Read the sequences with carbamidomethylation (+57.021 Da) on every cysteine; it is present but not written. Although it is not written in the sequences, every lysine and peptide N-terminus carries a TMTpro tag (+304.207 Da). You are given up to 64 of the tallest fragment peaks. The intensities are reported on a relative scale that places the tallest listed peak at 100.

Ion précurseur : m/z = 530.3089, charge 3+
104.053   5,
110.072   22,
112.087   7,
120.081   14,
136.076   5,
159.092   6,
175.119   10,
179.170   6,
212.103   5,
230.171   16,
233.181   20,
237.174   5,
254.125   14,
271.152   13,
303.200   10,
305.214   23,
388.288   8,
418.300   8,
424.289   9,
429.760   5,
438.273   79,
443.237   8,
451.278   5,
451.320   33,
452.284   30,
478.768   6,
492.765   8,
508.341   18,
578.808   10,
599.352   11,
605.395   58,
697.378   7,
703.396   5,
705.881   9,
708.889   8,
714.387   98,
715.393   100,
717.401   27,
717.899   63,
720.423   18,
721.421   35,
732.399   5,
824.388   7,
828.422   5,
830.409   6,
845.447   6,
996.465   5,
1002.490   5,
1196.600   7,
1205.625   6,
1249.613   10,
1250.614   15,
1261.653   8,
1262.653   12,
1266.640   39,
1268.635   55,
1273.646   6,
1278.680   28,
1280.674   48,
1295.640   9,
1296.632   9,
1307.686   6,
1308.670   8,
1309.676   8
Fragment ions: 451.320: y1+ +K | 508.341: y2+ +G | 605.395: y3+ +P | 303.200: y3++ | 438.273: y5++ +NR | 452.284: b1+ +F | 599.352: b2+ +F | 828.422: b4+ +DN | 492.765: b5++ +R | 429.760: y5-NH3++ | 424.289: a1+ | 112.087: imm(R-NH3) | 120.081: imm(F) | 305.214: intact tag
Candidate: FFDNRPGK 99%
Mods: only the fixed ones | Formula: C61[13C]14H115N15[15N]4O18 | Monoisotopic mass: 1587.9019 Da | Intensity explained: 27% | Cleavages seen: 7 of 7 | Protein: 2'-5'-oligoadenylate synthase 2 (OAS2, P29728) | Residues: 188-195 | Taxon: Homo sapiens | Neutral mass: 1587.905 Da | Order not shown by the fragments: none

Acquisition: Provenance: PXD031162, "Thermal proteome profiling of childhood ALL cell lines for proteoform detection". Species: Homo sapiens. Recorded for this sample: material: cells; health: childhood B cell precursor acute lymphoblastic leukemia; extract: soluble protein after heat treatment; fraction: 56. Cleaved with trypsin. The instrument was Q Exactive HF, and the fragmentation method was HCD.